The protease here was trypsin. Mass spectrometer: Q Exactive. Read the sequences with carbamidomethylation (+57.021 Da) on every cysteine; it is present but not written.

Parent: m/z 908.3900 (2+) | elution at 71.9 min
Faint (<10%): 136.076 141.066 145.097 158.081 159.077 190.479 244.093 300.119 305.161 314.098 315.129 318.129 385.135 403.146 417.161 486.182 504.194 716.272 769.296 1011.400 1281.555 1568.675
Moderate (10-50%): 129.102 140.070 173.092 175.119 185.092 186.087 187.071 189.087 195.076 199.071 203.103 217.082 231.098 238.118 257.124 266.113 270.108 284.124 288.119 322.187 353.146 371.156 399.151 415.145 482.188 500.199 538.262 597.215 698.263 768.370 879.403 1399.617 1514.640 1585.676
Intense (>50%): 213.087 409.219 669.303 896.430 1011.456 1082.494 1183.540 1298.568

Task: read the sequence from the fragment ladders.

Since the precursor at m/z 908.3900 has charge 2+, its neutral mass is 1814.765 Da.

y series, C-terminal residue first, counted from water plus a proton (19.018):
y1 175.119: +156.101 = R
y2 322.187: +147.068 = F
y3 409.219: +87.032 = S
y4 538.262: +129.043 = E
y5 669.303: +131.041 = M
y6 768.370: +99.067 = V
y7 896.430: +128.060 = Q
y8 1011.456: +115.026 = D
y9 1082.494: +71.038 = A
y10 1183.540: +101.046 = T
y11 1298.568: +115.028 = D
y12 1399.617: +101.049 = T
y13 1514.640: +115.023 = D
y14 1585.676: +71.036 = A
The whole peptide (MH+) lies 230.10 above the last y ion, matching perhaps E + T, or M + V (order unknown)

With a proton (1.007) as the starting point, the b ladder from the N-terminus reads:
b2 231.098: +230.091 = perhaps E + T, or M + V (order unknown)
b? 417.161: +186.063 = perhaps W, or A + D, or E + G (order unknown)

Sequence with mass gaps: [230.091]ADTDTADQVMESFR.

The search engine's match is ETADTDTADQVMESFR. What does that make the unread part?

230.091 = ET (calculated 230.090)
Calculated mass 1814.763 Da; observed 1814.765 Da.

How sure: confident
Annotated peaks: [(145.097, "TA-CO internal"), (159.077, "AD-CO internal"), (173.092, "TA internal"), (175.119, "y1"), (187.071, "AD internal"), (189.087, "DT-CO internal"), (199.071, "DT-H2O internal"), (203.103, "a2"), (213.087, "b2-H2O"), (217.082, "DT internal"), (231.098, "b2"), (244.093, "DQ internal"), (270.108, "TAD-H2O internal"), (284.124, "b3-H2O"), (288.119, "TAD internal"), (300.119, "TDT-H2O internal"), (305.161, "y2-NH3"), (315.129, "ADQ internal"), (318.129, "TDT internal"), (322.187, "y2"), (399.151, "b4-H2O"), (403.146, "ADTD internal"), (409.219, "y3"), (417.161, "b4"), (500.199, "b5-H2O"), (538.262, "y4"), (669.303, "y5"), (716.272, "b7-H2O"), (768.370, "y6"), (879.403, "y7-NH3"), (896.430, "y7"), (1011.456, "y8"), (1082.494, "y9"), (1183.540, "y10"), (1298.568, "y11"), (1399.617, "y12"), (1514.640, "y13"), (1585.676, "y14")]